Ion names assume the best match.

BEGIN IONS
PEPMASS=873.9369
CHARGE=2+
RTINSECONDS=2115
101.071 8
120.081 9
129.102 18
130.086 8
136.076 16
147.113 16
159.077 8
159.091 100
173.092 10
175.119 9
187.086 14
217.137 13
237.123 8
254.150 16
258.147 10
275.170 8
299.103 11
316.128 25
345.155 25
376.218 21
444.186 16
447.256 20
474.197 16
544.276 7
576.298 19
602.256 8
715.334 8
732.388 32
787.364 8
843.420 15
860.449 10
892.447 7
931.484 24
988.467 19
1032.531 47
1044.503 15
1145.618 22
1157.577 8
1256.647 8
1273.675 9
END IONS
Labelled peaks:
147.113	y1
275.170	y2
376.218	y3
447.256	y4
576.298	y5
732.388	y7
860.449	y8
931.484	y9
1032.531	y10
1145.618	y11
1273.675	y12
159.077	b2
345.155	b3
474.197	b4
602.256	b5
715.334	b6
129.102	y1-H2O
130.086	y1-NH3
258.147	y2-NH3
843.420	y8-NH3
1256.647	y12-NH3
173.092	internal TA
316.128	internal WE
444.186	internal WEQ
101.071	immonium Q
159.091	immonium W
Proposed sequence: SAWEQLTAQGVEATQK
Conf.: firm
Molecular formula: C75H119N21O27; Monoisotopic mass: 1745.8584 Da; Precursor error: +0.5 ppm; Explained intensity: 76%; Bond coverage: 13 of 15; Protein: Uncharacterized protein (PCOR1329_LOCUS73688, A0ABN9X5P8); Protein positions: 202-217; Stretches of unproven order: S1-A2, G10-V11

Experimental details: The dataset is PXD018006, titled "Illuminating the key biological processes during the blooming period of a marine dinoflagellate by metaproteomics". Sample: Prorocentrum donghaiense. Recorded for this sample: material: cells (field phytoplankton); setting: coastal sea, dinoflagellate bloom area; extract: tryptic peptides, high-pH reversed-phase fraction. The proteins were cleaved with trypsin. Mass spectrometer: Q Exactive HF. Fragmentation method: HCD.